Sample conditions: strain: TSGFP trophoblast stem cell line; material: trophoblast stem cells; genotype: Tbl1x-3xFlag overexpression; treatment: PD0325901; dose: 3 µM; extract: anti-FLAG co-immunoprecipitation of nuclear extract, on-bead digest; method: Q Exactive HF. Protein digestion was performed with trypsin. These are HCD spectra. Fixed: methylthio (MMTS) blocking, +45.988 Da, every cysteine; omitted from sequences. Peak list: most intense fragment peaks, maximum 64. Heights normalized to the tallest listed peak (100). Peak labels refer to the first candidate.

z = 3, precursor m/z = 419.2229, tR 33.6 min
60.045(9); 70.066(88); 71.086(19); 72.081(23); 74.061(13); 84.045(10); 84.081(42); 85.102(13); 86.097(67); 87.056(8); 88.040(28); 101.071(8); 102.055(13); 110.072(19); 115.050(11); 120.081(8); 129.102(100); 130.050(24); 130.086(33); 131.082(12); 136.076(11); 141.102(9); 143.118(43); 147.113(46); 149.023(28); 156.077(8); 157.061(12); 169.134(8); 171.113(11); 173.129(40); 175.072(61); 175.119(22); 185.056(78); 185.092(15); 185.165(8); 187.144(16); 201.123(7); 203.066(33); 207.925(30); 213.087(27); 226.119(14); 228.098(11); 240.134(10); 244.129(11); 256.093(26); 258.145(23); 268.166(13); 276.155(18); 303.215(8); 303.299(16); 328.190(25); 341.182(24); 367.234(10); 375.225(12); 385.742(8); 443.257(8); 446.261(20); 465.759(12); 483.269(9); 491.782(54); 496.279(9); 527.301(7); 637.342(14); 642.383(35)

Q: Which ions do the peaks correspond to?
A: imm S 60.045 | imm P 70.066 | imm V 72.081 | y1(2+) 74.061 | imm E-H2O 84.045 | imm K-NH3 84.081 | a1 88.040 | imm E 102.055 | y1-H2O 129.102 | y1-NH3 130.086 | int(VA-CO) 143.118 | y1 147.113 | int(VA) 171.113 | a2 175.072 | b2-H2O 185.056 | int(PD-CO) 185.092 | b2 203.066 | int(PD) 213.087 | int(DK) 244.129 | b3-H2O 256.093 | y2-H2O 258.145 | int(PVA) 268.166 | y2 276.155 | y9(3+) 328.190 | int(PDK) 341.182 | int(PVAV) 367.234 | y3 375.225 | y7(2+) 385.742 | y8(2+) 443.257 | y4 446.261 | y9-NH3(2+) 483.269 | y9(2+) 491.782 | int(PVAVE) 496.279 | y10(2+) 527.301 | y6 642.383

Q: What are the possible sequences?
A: DSAPDKPVAVEK (confidence 0.99)